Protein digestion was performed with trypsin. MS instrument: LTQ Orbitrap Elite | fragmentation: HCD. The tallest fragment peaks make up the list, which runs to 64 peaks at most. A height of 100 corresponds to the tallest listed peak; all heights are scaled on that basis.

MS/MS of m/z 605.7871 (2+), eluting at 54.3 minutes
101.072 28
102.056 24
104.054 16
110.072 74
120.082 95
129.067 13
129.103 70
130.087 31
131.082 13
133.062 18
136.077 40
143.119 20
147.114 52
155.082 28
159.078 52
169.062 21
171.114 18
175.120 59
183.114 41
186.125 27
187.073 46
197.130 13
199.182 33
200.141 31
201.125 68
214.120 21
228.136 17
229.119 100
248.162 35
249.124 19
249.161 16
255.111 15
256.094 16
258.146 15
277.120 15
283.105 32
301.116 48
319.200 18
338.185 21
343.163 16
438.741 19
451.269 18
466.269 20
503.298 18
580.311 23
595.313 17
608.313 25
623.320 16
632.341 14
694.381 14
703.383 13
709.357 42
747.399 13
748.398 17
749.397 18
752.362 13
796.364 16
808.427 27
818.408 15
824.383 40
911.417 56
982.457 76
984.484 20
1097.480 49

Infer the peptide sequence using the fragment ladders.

Precursor m/z 605.7871, charge 2+, neutral mass 1209.560 Da.

y series, C-terminal end first, starting from the mass of water plus a proton (19.018):
y1 175.120: +156.102 = R
y2 338.185: +163.065 = Y
y3 451.269: +113.084 = L/I
y4 580.311: +129.042 = E
y5 709.357: +129.046 = E
y6 824.383: +115.026 = D
y7 911.417: +87.034 = S
y8 982.457: +71.040 = A
y9 1097.480: +115.023 = D
From the final y ion to the full peptide (MH+): 113.09 = L/I

Matched to LDASDEEIYR, 1209.551 Da calc. The mass differences alone cannot distinguish L from I.

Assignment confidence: very high
Ion assignments: y1 at 175.120, y2 at 338.185, y3 at 451.269, y4 at 580.311, y5 at 709.357, y6 at 824.383, y7 at 911.417, y8 at 982.457, y9 at 1097.480, b2 at 229.119, a2 at 201.125, imm. E at 102.056, imm. Y at 136.077